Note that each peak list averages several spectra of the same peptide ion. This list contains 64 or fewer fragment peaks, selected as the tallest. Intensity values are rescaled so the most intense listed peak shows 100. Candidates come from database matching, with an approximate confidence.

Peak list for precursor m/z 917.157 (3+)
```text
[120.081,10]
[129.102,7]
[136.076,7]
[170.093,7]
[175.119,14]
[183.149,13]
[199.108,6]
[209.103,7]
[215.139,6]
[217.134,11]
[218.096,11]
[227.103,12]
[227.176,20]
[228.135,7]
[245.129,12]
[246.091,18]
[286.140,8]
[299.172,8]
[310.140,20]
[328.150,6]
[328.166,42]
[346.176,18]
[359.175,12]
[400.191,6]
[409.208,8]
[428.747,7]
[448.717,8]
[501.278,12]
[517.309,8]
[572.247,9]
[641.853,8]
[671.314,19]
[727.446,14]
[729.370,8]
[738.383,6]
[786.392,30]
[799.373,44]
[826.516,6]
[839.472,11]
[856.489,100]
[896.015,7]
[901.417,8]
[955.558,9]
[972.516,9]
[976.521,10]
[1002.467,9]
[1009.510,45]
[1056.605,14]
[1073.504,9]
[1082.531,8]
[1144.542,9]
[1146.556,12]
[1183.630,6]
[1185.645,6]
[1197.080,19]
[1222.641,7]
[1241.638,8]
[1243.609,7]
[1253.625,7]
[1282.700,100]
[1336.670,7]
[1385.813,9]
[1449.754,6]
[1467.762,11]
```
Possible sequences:
1) AHSEFVQPLPFTLPETVPLETLQR - 99%
Bonds covered: 14 of 23; Source protein: RecBCD enzyme subunit RecC (recC, P07648); Residues: 816-839; Protein's organism: Escherichia coli; Residues the ladder does not order: A1-H2, S3-F5, P10-F11, T12-L13, P18-E20, T21-Q23
Annotation: 175.119 (y1), 517.309 (y4), 856.489 (y7), 428.747 (y7++), 955.558 (y8), 1056.605 (y9), 1185.645 (y10), 1282.700 (y11), 641.853 (y11++), 209.103 (b2), 572.247 (b5), 671.314 (b6), 799.373 (b7), 400.191 (b7++), 448.717 (b8++), 1009.510 (b9), 1253.625 (b11), 1467.762 (b13), 1336.670 (b12-H2O), 1449.754 (b13-H2O), 199.108 (PE-CO internal), 215.139 (TL internal), 217.134 (PF-CO internal), 227.103 (PE internal), 228.135 (VQ internal), 245.129 (PF internal), 310.140 (PET-H2O internal), 328.150 (PET internal), 328.166 (PFT-H2O internal), 346.176 (PFT internal), 120.081 (imm(F))

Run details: Sample origin: Escherichia coli. Fragmentation technique: HCD.